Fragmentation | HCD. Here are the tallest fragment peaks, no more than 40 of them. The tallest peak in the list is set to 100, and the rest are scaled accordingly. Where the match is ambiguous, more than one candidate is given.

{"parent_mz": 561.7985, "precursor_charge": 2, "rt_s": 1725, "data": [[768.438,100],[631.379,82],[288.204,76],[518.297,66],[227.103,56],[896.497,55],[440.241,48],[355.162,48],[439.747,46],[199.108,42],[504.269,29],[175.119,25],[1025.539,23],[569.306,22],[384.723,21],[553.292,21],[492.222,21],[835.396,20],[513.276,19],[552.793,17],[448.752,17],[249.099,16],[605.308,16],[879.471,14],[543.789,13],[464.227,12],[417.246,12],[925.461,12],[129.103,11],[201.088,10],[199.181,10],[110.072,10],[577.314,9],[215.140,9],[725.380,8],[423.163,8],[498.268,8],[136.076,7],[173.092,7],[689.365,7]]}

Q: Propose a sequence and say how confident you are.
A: PEQHLTELR (prob. 99%)

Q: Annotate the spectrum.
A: 110.072 Imm-H | 175.119 y1 | 199.108 a2 | 215.140 LT internal | 227.103 b2 | 288.204 y2 | 355.162 b3 | 384.723 y6^2+ | 417.246 y3 | 439.747 y7-18^2+ | 440.241 y7-17^2+ | 448.752 y7^2+ | 464.227 a4 | 492.222 b4 | 504.269 y8-18^2+ | 513.276 y8^2+ | 518.297 y4 | 552.793 precursor-18^2+ | 553.292 precursor-17^2+ | 577.314 a5 | 605.308 b5 | 631.379 y5 | 768.438 y6 | 835.396 b7 | 879.471 y7-17 | 896.497 y7 | 1025.539 y8

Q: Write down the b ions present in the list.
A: b2, b3, b4, b5 and b7.